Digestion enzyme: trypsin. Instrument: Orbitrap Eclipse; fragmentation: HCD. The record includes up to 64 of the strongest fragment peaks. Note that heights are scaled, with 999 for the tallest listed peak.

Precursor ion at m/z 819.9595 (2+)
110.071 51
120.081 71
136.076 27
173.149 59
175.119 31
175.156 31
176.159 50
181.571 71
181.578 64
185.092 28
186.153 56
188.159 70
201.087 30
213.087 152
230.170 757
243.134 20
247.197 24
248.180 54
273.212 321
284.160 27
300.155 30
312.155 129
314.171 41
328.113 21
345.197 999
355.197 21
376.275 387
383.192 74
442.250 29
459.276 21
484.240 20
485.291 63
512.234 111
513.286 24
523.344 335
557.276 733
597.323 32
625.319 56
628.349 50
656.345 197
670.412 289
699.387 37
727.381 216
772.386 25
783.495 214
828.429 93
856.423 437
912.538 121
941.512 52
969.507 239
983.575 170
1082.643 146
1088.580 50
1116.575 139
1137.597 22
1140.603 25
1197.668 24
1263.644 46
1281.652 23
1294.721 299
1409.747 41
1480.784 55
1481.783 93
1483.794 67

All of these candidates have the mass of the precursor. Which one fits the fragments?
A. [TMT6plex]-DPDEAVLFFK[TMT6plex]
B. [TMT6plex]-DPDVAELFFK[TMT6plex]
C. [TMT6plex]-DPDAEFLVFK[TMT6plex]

Selected: B, [TMT6plex]-DPDVAELFFK[TMT6plex].

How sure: 99%
Assigned peaks:
  376.275 y1
  523.344 y2
  670.412 y3
  783.495 y4
  912.538 y5
  983.575 y6
  1082.643 y7
  1197.668 y8
  1294.721 y9
  345.197 b1
  442.250 b2
  557.276 b3
  656.345 b4
  727.381 b5
  856.423 b6
  969.507 b7
  1116.575 b8
  1263.644 b9
  628.349 a4
  699.387 a5
  828.429 a6
  941.512 a7
  1088.580 a8
  185.092 int PD-28
  201.087 int AE
  213.087 int PD
  243.134 int EL
  300.155 int VAE
  312.155 int PDV
  314.171 int AEL
  383.192 int PDVA
  512.234 int PDVAE
  625.319 int PDVAEL
  120.081 F immonium
  230.170 whole tag